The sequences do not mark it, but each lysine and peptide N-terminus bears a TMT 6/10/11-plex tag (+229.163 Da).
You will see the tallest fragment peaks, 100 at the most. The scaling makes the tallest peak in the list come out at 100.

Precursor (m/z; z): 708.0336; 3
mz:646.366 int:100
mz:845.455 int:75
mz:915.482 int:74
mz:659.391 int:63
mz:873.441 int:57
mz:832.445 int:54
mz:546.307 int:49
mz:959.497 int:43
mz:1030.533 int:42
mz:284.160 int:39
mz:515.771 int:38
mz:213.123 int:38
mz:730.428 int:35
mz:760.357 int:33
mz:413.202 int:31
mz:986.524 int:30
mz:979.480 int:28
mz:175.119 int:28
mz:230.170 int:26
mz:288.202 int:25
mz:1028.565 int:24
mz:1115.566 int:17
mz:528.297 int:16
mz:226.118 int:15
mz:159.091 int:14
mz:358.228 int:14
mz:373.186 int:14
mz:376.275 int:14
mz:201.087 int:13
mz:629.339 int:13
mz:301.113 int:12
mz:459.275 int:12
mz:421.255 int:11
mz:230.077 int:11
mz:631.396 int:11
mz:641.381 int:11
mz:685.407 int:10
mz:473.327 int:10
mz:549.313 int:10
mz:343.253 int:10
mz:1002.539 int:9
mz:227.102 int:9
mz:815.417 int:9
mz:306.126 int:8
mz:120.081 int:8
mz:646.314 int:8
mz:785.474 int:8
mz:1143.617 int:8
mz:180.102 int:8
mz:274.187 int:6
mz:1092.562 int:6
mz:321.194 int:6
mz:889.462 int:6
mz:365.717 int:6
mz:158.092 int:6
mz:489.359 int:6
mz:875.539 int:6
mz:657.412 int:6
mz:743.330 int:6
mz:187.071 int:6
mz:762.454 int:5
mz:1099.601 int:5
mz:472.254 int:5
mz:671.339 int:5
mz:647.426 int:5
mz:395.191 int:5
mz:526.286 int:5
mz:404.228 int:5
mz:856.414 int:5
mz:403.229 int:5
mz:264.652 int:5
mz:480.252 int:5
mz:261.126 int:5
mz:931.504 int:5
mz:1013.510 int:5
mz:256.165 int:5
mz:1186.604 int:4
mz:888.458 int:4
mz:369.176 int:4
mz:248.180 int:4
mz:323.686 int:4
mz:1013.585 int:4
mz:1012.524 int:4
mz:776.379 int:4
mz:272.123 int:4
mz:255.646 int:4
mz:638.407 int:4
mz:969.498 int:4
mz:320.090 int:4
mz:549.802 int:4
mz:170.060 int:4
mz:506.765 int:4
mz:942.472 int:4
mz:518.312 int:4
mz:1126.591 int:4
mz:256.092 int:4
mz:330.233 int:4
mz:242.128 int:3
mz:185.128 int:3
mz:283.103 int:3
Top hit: QTSIADNAIM(+15.99)WPQFVR, confident, 99%
Modified residues: oxidation on M10
Error: -4.3 ppm
Explained intensity: 62%
Bond coverage: 15 of 15
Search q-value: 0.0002
Source protein: RH72958p (Dmel\CG2076, Q9VZ34)
Peak labels: y5 at 646.37 | b6 at 845.46 | y7-CH4SO at 915.48 | b4 at 659.39 | y6 at 832.45 | b3 at 546.31 | b7 at 959.50 | b8 at 1030.53 | b5 at 730.43 | y7 at 979.48 | y1 at 175.12 | whole tag at 230.17 | y8-CH4SO at 1028.57 | b3-H2O at 528.30 | internal PQ at 226.12 | imm W at 159.09 | b1 at 358.23 | internal PQF at 373.19 | y5-NH3 at 629.34 | internal ADN at 301.11 | b2 at 459.28 | y3 at 421.26 | internal DN at 230.08 | a4 at 631.40 | b4-H2O at 641.38 | y4 at 549.31 | a8 at 1002.54 | y6-NH3 at 815.42 | imm F at 120.08 | b9 at 1143.62 | y2 at 274.19 | y8 at 1092.56 | y1-NH3 at 158.09 | internal AD at 187.07 | y9-CH4SO at 1099.60 | internal PQFV at 472.25 | y3-NH3 at 404.23 | internal IM(+15.99) at 261.13 | a7 at 931.50 | b8-NH3 at 1013.51 | y5++ at 323.69 | b8-H2O at 1012.52 | b7-NH3 at 942.47 | a3 at 518.31 | b9-NH3 at 1126.59 | a1 at 330.23 | internal IA at 185.13

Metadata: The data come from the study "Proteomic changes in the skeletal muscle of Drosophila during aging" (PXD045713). Species: Drosophila melanogaster. Conditions of this sample: run type: fraction series; strain: w1118; material: thorax (skeletal muscle), male; mixed conditions: age 1 week and 8 weeks; fraction: 1. For digestion, trypsin was used. The instrument was Orbitrap Fusion, and the fragmentation method was HCD.